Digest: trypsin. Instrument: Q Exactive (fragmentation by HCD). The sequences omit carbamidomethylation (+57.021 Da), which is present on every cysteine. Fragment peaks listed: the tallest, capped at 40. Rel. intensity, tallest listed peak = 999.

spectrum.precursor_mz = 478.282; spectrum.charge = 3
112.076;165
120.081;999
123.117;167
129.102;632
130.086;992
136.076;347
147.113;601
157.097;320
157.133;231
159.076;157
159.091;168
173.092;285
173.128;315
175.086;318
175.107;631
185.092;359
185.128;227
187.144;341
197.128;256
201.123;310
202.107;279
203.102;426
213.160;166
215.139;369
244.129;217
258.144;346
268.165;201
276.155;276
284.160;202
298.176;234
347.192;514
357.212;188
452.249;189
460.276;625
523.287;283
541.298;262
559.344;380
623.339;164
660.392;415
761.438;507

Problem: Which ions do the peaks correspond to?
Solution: y(1) (147.113) | y(2) (276.155) | y(3) (347.192) | y(4) (460.276) | y(5) (559.344) | y(6) (660.392) | y(7) (761.438) | b(2) (203.102) | y(1)-H2O (129.102) | y(1)-NH3 (130.086) | y(2)-H2O (258.144) | b(2)-H2O (185.092) | b(3)-H2O (298.176) | b(6)-H2O (541.298) | a(2) (175.107) | int AI-CO (157.133) | int TA (173.092) | int TV-CO (173.128) | int AI (185.128) | int TL-CO (187.144) | int TL-H2O (197.128) | int TV (201.123) | int VL (213.160) | int TL (215.139) | int TAA (244.129) | int LTAA (357.212)

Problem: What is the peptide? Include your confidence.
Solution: TTLTAAITTVLAEK, probability 99%

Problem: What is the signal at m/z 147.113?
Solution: At m/z 147.113: y(1), corresponding to the last residue (K), charge 1+.

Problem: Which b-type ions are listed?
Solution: b2.

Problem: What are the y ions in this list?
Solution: y1, y2, y3, y4, y5, y6 and y7.

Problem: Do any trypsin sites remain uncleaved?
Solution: There are none.